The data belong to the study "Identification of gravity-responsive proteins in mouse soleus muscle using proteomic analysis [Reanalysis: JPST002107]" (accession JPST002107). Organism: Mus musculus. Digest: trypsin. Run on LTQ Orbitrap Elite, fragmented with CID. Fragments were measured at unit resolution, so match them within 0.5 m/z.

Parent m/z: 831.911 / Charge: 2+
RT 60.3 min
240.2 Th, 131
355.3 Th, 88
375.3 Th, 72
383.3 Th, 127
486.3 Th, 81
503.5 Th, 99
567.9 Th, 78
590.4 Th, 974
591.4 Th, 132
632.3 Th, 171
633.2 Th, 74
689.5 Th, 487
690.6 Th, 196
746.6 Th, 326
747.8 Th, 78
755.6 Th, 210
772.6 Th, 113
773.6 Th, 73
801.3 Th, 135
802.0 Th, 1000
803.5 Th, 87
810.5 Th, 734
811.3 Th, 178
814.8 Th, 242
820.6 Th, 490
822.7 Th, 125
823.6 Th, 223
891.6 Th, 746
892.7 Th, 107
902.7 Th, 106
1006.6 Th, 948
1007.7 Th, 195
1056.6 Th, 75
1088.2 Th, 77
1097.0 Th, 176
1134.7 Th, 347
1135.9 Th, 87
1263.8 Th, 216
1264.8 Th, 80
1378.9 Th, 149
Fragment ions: 375.3 -> y3 +LSR; 503.5 -> y4 +Q; 590.4 -> y5 +S; 689.5 -> y6 +V; 820.6 -> y7 +M; 891.6 -> y8 +A; 1006.6 -> y9 +D; 1134.7 -> y10 +K; 567.9 -> y10²⁺; 1263.8 -> y11 +E; 632.3 -> y11²⁺; 1378.9 -> y12 +D; 746.6 -> y13²⁺ +L; 772.6 -> b6; 486.3 -> y4-NH3; 803.5 -> y7-NH3; 383.3 -> b3-NH3; 755.6 -> b6-NH3; 1056.6 -> b9-NH3; 591.4 -> y5 isotope; 690.6 -> y6 isotope; 773.6 -> b6 isotope; 892.7 -> y8 isotope; 1007.7 -> y9 isotope; 1135.9 -> y10 isotope; 1264.8 -> y11 isotope
Rank 1: [+43.0058]-QLDEKDAMVSQLSR
Confidence in the match: moderate, 75%
Other possibilities: none
Precursor neutral mass: 1661.807 Da